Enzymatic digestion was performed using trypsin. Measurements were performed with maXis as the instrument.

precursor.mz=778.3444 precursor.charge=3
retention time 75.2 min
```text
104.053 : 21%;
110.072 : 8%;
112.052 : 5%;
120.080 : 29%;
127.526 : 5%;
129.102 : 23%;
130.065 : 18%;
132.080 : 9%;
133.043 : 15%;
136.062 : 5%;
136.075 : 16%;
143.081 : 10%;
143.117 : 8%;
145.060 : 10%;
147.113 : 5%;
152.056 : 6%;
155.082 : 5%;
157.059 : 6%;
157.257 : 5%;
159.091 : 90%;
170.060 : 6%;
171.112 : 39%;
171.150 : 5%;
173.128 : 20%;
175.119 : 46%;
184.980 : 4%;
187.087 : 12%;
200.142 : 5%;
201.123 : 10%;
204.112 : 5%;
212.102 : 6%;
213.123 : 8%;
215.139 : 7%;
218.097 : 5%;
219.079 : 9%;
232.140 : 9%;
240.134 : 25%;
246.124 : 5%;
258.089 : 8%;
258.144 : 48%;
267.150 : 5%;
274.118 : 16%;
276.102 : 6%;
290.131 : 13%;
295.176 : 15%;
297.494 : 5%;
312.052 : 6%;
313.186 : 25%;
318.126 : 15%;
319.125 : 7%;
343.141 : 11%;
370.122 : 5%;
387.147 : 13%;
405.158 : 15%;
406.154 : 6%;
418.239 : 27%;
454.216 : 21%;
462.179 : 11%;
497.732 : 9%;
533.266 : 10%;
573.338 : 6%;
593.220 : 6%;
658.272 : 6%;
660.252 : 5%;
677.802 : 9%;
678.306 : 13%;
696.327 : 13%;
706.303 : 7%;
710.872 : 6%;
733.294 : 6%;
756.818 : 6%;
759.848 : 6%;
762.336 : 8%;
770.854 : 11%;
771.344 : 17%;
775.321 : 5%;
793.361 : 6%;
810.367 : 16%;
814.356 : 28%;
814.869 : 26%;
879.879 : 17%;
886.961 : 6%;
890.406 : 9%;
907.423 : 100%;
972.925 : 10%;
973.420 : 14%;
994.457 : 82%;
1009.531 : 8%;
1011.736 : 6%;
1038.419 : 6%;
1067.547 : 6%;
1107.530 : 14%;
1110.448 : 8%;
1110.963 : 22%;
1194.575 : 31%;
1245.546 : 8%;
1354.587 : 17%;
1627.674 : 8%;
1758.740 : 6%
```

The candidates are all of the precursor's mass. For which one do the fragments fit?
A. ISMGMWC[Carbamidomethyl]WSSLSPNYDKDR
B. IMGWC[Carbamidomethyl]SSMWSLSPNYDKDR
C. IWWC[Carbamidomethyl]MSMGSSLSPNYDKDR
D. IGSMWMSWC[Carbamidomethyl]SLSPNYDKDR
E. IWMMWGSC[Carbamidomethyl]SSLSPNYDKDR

Choose D, IGSMWMSWC[Carbamidomethyl]SLSPNYDKDR.

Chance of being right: 99%
Labelled peaks:
M immonium	104.053
C(cam) immonium	133.043
Y immonium	136.075
a2	143.117
GS internal	145.060
W immonium	159.091
b2	171.112
SL-CO internal	173.128
y1	175.119
SL internal	201.123
PN internal	212.102
SM internal	219.079
b3-H2O	240.134
SW-CO internal	246.124
GSM-H2O internal	258.089
b3	258.144
SW internal	274.118
GSM internal	276.102
MW-CO internal	290.131
MW internal	318.126
SMW-H2O internal	387.147
SMW internal	405.158
y3	418.239
y7²⁺	454.216
GSMW internal	462.179
y8²⁺	497.732
y4	533.266
y11²⁺	677.802
a6	678.306
y5	696.327
b6	706.303
y12-NH3²⁺	762.336
y12²⁺	770.854
b7-H2O	775.321
y6	810.367
y13²⁺	814.356
y14²⁺	879.879
y7-NH3	890.406
y7	907.423
y15²⁺	972.925
y15²⁺ 13C	973.420
y8	994.457
y9	1107.530
y18²⁺	1110.448
y10	1194.575
y11	1354.587
y14	1758.740